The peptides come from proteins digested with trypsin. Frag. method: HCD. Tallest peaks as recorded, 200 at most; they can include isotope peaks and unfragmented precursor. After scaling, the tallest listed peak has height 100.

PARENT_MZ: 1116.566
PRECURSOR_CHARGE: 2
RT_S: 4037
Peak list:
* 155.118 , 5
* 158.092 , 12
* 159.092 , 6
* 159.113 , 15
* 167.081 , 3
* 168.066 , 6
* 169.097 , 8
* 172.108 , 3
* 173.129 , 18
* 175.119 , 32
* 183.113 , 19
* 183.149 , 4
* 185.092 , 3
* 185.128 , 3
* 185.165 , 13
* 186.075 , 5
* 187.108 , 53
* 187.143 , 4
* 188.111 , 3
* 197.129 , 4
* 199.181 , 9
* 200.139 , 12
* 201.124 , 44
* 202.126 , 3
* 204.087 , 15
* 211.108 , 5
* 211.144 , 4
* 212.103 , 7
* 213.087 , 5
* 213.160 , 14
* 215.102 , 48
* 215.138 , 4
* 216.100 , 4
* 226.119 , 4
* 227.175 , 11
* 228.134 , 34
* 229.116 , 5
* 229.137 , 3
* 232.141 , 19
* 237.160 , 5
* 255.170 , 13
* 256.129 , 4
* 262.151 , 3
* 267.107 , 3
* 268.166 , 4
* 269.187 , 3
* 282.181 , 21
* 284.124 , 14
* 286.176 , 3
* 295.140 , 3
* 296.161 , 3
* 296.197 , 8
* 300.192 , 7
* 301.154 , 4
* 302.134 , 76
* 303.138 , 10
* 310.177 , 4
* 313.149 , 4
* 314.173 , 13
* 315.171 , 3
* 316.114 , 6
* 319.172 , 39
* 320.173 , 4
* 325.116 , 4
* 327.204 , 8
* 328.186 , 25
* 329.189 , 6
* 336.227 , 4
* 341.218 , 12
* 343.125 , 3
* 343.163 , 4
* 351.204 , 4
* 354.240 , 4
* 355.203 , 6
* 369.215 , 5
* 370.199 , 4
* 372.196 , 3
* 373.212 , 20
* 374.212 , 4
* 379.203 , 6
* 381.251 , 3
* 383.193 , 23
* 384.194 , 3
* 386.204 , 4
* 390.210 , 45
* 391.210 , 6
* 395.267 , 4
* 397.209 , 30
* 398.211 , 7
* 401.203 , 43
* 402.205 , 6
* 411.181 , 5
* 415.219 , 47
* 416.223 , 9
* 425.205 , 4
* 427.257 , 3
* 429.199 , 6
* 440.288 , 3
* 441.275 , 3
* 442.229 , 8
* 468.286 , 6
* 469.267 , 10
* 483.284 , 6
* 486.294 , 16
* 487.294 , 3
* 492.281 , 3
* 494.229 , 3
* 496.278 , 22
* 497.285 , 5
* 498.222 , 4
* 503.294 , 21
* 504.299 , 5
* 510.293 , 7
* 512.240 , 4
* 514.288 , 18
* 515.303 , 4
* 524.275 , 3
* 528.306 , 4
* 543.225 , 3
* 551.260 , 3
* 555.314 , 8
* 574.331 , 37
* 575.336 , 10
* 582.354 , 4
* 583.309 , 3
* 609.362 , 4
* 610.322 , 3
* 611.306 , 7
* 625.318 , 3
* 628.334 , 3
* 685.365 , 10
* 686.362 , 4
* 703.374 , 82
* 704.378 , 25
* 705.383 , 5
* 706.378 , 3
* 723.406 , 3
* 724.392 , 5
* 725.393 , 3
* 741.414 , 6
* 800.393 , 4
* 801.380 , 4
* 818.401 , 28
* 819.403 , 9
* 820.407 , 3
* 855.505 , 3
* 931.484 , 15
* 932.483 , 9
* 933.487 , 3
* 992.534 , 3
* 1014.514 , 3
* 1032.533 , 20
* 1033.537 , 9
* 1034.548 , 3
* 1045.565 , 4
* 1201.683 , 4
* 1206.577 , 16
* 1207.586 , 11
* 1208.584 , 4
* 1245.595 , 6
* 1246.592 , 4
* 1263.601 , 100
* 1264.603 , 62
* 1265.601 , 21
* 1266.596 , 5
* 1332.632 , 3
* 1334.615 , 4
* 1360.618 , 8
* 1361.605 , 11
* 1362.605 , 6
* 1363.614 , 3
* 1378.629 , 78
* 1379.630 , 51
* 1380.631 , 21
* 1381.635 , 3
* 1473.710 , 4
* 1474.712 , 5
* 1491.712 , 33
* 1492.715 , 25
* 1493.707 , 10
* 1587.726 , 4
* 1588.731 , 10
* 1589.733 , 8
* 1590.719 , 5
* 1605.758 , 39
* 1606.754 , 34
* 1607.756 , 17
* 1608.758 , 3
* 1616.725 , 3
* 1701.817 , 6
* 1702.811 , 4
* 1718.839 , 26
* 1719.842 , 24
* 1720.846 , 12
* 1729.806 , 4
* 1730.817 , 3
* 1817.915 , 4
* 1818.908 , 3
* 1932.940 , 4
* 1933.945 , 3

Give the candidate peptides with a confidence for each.
ISVDVLNLDGC[Propionamide]TIDEALASGR (confidence 0.90)

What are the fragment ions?
158.092 is y1-NH3, 159.113 is int. SV-CO, 169.097 is int. SV-H2O, 173.129 is a2, 175.119 is y1, 183.113 is b2-H2O, 185.128 is int. AL, 185.165 is int. VL-CO, 187.108 is int. SV, 187.143 is int. TI-CO, 188.111 is int. SV 13C, 197.129 is int. TI-H2O, 200.139 is int. LN-CO, 201.124 is b2, 202.126 is b2 13C, 213.160 is int. VL, 215.102 is int. VD, 215.138 is int. TI, 216.100 is int. ASG, 228.134 is int. LN, 229.137 is int. LN 13C, 232.141 is y2, 282.181 is b3-H2O, 284.124 is int. SVD-H2O, 300.192 is b3, 302.134 is int. SVD, 303.138 is int. SVD 13C, 314.173 is int. VDV, 316.114 is int. DEA, 319.172 is y3, 320.173 is y3 13C, 327.204 is int. VLN, 328.186 is int. DVL, 329.189 is int. DVL 13C, 341.218 is int. LNL, 343.163 is int. NLD, 372.196 is y4-H2O, 390.210 is y4, 391.210 is y4 13C, 397.209 is b4-H2O, 398.211 is b4-H2O 13C, 401.203 is int. SVDV, 402.205 is int. SVDV 13C, 415.219 is b4, 416.223 is b4 13C, 427.257 is int. VDVL, 429.199 is int. IDEA, 440.288 is int. VLNL, 442.229 is int. DVLN, 486.294 is a5, 487.294 is a5 13C, 496.278 is b5-H2O, 497.285 is b5-H2O 13C, 503.294 is y5, 504.299 is y5 13C, 514.288 is b5, 574.331 is y6, 575.336 is y6 13C, 609.362 is b6-H2O, 685.365 is y7-H2O, 686.362 is y7-H2O 13C, 703.374 is y7, 704.378 is y7 13C, 705.383 is y7 13C2, 723.406 is b7-H2O, 724.392 is b7-NH3, 725.393 is b7-NH3 13C, 741.414 is b7, 800.393 is y8-H2O, 801.380 is y8-NH3, 818.401 is y8, 819.403 is y8 13C, 820.407 is y8 13C2, 931.484 is y9, 932.483 is y9 13C, 933.487 is y9 13C2, 1014.514 is y10-H2O, 1032.533 is y10, 1033.537 is y10 13C, 1034.548 is y10 13C2, 1206.577 is y11, 1207.586 is y11 13C, 1208.584 is y11 13C2, 1245.595 is y12-H2O, 1246.592 is y12-H2O 13C, 1263.601 is y12, 1264.603 is y12 13C, 1265.601 is y12 13C2, 1266.596 is y12 13C3, 1360.618 is y13-H2O, 1361.605 is y13-NH3, 1362.605 is y13-NH3 13C, 1363.614 is y13-NH3 13C2, 1378.629 is y13, 1379.630 is y13 13C, 1380.631 is y13 13C2, 1381.635 is y13 13C3, 1473.710 is y14-H2O, 1474.712 is y14-H2O 13C, 1491.712 is y14, 1492.715 is y14 13C, 1493.707 is y14 13C2, 1588.731 is y15-NH3, 1589.733 is y15-NH3 13C, 1605.758 is y15, 1606.754 is y15 13C, 1607.756 is y15 13C2, 1608.758 is y15 13C3, 1701.817 is y16-NH3, 1702.811 is y16-NH3 13C, 1718.839 is y16, 1719.842 is y16 13C, 1720.846 is y16 13C2, 1817.915 is y17, 1818.908 is y17 13C, 1932.940 is y18, 1933.945 is y18 13C